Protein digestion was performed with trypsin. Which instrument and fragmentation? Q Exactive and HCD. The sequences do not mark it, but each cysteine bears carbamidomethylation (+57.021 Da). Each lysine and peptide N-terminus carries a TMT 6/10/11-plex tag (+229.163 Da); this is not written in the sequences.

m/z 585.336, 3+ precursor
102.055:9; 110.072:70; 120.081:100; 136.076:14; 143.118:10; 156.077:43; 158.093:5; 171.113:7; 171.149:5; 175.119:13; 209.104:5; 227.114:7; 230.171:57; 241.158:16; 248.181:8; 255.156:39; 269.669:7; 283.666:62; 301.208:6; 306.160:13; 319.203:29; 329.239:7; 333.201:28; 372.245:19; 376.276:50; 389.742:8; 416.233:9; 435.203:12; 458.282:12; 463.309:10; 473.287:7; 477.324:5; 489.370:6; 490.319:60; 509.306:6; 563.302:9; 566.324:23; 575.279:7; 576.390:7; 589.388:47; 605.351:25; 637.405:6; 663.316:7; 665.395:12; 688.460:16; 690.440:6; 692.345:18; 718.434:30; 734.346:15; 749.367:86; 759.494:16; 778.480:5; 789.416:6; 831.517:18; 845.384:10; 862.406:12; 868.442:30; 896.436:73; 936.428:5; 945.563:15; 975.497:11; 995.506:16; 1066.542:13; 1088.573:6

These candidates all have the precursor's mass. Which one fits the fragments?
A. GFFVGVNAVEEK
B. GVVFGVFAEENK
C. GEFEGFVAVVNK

Candidate C: GEFEGFVAVVNK.

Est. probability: 99%
Ions assigned: 376.276 is y1 | 490.319 is y2 | 589.388 is y3 | 688.460 is y4 | 759.494 is y5 | 416.233 is b2 | 563.302 is b3 | 692.345 is b4 | 749.367 is b5 | 896.436 is b6 | 995.506 is b7 | 1066.542 is b8 | 868.442 is a6 | 102.055 is immonium E | 120.081 is immonium F | 230.171 is tag ion